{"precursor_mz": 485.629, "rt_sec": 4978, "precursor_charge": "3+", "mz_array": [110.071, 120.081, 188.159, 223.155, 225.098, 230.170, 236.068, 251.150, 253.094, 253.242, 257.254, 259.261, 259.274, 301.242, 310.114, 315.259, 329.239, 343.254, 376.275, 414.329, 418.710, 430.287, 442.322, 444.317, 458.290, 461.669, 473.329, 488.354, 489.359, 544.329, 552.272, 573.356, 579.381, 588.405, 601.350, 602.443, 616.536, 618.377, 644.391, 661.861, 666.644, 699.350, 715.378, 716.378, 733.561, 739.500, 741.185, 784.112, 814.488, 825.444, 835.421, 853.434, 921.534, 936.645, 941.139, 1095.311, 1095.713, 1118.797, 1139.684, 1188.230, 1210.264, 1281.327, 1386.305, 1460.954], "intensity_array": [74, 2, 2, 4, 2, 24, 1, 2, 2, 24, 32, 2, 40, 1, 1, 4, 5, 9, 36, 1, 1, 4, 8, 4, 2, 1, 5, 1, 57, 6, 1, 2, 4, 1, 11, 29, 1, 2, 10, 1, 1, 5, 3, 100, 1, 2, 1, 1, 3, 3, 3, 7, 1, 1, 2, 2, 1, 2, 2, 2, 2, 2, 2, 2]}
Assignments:
376.275 y1 +K[TMT6plex]
489.359 y2 +I
602.443 y3 +L
739.500 y4 +H
343.254 b1 +[TMT6plex]-L
430.287 b2 +S
544.329 b3 +N
601.350 b4 +G
716.378 b5 +D
853.434 b6 +H
699.350 b5-NH3
835.421 b6-H2O
418.710 b6-NH3++
315.259 a1
573.356 a4
825.444 a6
223.155 HL-CO internal
225.098 DH-CO internal
251.150 HL internal
253.094 DH internal
310.114 GDH internal
110.071 imm(H)
230.170 whole tag
Call: [TMT6plex]-LSNGDHLIK[TMT6plex]
Estimated confidence: 99%
Close rivals: none in contention
Modified residues: a TMT 6/10/11-plex tag on the N-terminus and a TMT 6/10/11-plex tag on K9
Molecular formula: C59[13C]8H113N15[15N]2O18
Theoretical neutral mass: 1453.8659 Da
Bond coverage: 8 of 8
Protein's organism: Mytilus galloprovincialis

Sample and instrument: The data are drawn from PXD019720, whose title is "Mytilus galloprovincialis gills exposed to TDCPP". Organism of origin: Mytilus galloprovincialis. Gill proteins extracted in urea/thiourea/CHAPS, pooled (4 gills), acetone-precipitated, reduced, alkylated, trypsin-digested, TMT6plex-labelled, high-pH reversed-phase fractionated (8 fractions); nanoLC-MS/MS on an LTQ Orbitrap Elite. Sample conditions: run type: fraction series; material: gills; mixed conditions: control, solvent control (acetone) and TDCPP 10 µg/L at 7 and 28 days; extract: high pH reversed-phase peptide fraction; fraction: fraction 7. The proteins underwent trypsin digestion. Instrument used: LTQ Orbitrap Elite.